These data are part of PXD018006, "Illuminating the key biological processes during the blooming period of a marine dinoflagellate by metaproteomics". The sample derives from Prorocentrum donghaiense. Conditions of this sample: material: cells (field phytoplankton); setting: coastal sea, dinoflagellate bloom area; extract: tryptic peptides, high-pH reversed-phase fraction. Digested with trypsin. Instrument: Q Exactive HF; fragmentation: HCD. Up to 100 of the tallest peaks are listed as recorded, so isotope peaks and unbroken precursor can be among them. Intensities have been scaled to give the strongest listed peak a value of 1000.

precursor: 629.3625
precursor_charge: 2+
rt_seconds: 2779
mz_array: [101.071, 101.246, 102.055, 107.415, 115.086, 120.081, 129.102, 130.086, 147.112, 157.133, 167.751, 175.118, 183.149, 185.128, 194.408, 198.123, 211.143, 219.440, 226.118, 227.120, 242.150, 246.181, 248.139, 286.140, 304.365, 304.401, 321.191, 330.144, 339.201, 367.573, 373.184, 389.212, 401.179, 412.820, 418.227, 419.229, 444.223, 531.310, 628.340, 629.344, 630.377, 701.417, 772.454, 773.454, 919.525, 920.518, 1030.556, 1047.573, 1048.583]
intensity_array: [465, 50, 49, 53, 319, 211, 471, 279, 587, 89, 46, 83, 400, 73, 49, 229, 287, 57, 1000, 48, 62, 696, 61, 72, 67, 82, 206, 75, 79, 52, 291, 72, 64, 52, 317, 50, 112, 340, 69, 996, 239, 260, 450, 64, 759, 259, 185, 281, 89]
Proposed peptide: LPQFAAVLGDVK
Confidence: confident, 99%
Close rivals: nothing close
Elemental formula: C59H96N14O16 | Calculated monoisotopic mass: 1256.7129 Da | Error: -1.9 ppm | Explained intensity: 74% | Backbone bonds with an ion: 8 of 11 | Measured neutral mass: 1256.710 Da | Order taken from the database: L1-P2, A6-V7, G9-D10
Fragment ions:
226.118  PQ internal
919.525  y9
246.181  y2
147.112  y1
129.102  y1-H2O
101.071  imm(Q)
772.454  y8
183.149  a2
531.310  y5
418.227  y4
373.184  PQF internal
211.143  b2
1047.573  y10
130.086  y1-NH3
701.417  y7
198.123  PQ-CO internal
120.081  imm(F)
321.191  b3-H2O
1030.556  y10-NH3
444.223  PQFA internal
1048.583  y10 isotope
339.201  b3
286.140  LGD internal
773.454  y8 isotope
242.150  AAV internal
419.229  y4 isotope
227.120  PQ internal isotope